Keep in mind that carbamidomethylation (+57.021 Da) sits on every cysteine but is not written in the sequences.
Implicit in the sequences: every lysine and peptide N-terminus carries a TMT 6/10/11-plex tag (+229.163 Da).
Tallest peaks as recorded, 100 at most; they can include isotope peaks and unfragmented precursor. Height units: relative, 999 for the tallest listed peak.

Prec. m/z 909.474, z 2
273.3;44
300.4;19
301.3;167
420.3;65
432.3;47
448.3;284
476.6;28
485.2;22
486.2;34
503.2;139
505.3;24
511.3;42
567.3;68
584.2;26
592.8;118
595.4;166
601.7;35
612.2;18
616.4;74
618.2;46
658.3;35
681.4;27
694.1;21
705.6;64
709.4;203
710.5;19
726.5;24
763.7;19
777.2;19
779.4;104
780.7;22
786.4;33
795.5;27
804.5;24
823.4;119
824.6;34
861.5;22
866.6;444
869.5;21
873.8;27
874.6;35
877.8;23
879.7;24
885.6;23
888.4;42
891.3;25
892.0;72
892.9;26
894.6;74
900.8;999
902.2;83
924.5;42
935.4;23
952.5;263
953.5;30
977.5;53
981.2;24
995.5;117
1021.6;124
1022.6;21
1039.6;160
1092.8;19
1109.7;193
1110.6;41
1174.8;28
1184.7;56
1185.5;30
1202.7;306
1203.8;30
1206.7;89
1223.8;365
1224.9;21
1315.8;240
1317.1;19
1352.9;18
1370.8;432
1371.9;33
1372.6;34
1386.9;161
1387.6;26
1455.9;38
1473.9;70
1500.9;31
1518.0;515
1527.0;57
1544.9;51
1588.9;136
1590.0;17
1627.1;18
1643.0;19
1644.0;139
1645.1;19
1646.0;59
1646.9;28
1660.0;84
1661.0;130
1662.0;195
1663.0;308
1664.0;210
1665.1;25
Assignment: AFFNNESYIASAVR
Confidence in the match: 0.99
Modified residues: only the fixed ones
Formula: C80[13C]4H125N20[15N]O24
Calculated monoisotopic mass: 1816.9311 Da
Intensity explained: 71%
Cleavages seen: 13 of 13
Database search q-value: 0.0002
Marked peaks: {"273.3": "a1", "301.3": "b1", "420.3": "a2", "432.3": "y4", "448.3": "b2", "503.2": "y5", "567.3": "a3", "595.4": "b3", "616.4": "y6", "681.4": "a4", "709.4": "b4", "710.5": "b4 13C", "779.4": "y7", "795.5": "a5", "823.4": "b5", "866.6": "y8", "900.8": "precursor-H2O²⁺", "924.5": "a6", "935.4": "b6-NH3", "952.5": "b6", "953.5": "b6 13C", "977.5": "y9-H2O", "995.5": "y9", "1021.6": "b7-H2O", "1039.6": "b7", "1109.7": "y10", "1110.6": "y10 13C", "1174.8": "a8", "1184.7": "b8-H2O", "1202.7": "b8", "1203.8": "b8 13C", "1206.7": "y11-NH3", "1223.8": "y11", "1224.9": "y11 13C", "1315.8": "b9", "1370.8": "y12", "1371.9": "y12 13C", "1386.9": "b10", "1455.9": "b11-H2O", "1473.9": "b11", "1500.9": "y13-NH3", "1518.0": "y13", "1544.9": "b12", "1644.0": "b13", "1645.1": "b13 13C"}

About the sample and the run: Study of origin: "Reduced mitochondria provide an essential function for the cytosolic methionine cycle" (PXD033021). Species of origin: Paratrimastix pyriformis. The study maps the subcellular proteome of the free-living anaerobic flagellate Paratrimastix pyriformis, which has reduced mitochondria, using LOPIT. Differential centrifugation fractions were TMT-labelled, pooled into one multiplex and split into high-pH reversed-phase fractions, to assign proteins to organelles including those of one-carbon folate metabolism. The protease here was trypsin. Fragmentation was carried out by CID, with Orbitrap Fusion as the instrument. The fragment scans are low resolution (about ±0.5 m/z).